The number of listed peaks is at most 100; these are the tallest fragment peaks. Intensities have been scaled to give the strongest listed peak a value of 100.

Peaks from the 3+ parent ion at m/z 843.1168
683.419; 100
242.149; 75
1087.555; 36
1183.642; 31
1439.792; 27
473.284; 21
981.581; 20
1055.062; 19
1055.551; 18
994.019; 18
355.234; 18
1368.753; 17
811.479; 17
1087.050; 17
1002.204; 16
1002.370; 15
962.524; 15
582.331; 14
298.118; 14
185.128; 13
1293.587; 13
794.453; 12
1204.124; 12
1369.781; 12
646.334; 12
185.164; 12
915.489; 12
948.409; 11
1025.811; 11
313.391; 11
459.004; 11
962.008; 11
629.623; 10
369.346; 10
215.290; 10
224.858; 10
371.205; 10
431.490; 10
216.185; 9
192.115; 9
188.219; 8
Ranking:
- AVALWSALM(ox)EAGKSDGIQPIGLGAR - 0.90
Mods: oxidation on M9 | Elemental formula: C111H183N31O34S | Backbone bonds with an ion: 10 of 24 | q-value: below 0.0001 | Protein: Aminomethyltransferase (gcvT, Q8KBJ9) | Location: 205-229 | Precursor neutral mass: 2526.329 Da | Residues whose order the peaks leave open: A1-A3, S6-E10, G12-K13, S14-D15, G16-I17, P19-I20, G21-R25
Peak identities: 185.128 internal-AL, 242.149 b3, 355.234 b4, 371.205 internal-ALW, 473.284 y5, 683.419 y7, 794.453 b8-18, 811.479 y8, 981.581 y10, 994.019 y20(2+), 1055.062 y21-64(2+), 1087.050 y21(2+), 1087.555 y21(2+) iso1, 1183.642 y12, 1368.753 y14, 1439.792 y15

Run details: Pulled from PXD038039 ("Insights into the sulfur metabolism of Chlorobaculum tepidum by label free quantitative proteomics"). The sample comes from Chlorobaculum tepidum TLS. Sample conditions: material: whole cell lysate; time: 40 hours post incubation. Enzyme: trypsin. Precursor fragmentation: HCD.